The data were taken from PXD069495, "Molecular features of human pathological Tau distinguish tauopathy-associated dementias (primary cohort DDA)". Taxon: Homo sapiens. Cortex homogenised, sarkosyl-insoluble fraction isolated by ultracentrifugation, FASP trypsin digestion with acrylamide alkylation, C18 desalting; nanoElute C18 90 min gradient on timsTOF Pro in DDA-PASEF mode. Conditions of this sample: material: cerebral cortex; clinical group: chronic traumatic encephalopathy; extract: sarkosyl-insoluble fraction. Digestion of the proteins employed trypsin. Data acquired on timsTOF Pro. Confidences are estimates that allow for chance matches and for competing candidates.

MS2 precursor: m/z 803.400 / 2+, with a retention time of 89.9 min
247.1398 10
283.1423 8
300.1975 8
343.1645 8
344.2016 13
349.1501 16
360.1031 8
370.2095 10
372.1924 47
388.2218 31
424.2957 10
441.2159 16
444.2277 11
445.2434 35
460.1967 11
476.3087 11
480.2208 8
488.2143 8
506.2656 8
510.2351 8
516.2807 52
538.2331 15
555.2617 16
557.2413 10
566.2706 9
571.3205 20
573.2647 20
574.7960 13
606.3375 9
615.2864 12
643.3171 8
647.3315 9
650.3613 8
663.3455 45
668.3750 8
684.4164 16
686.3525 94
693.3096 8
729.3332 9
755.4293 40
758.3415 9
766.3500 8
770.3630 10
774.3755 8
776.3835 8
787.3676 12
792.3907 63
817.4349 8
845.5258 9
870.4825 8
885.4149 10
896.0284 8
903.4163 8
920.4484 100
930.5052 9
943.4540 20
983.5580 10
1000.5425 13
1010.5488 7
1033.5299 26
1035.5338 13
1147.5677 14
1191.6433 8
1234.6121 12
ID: (-18.01)-ELFSNLQEFAGPSGK (75%)
Precursor neutral mass: 1604.785 Da
Matched peaks: y4 388.2218, y5 445.2434, y6 516.2807, y7 663.3455, y8 792.3907, y9 920.4484, y10 1033.5299, y11 1147.5677, y12 1234.6121, b3 372.1924, b5 573.2647, b6 686.3525, b8 943.4540, y4-H2O 370.2095, y8-H2O 774.3755, y9-NH3 903.4163, b4-H2O 441.2159, b5-H2O 555.2617, a3 344.2016, internal FSN 349.1501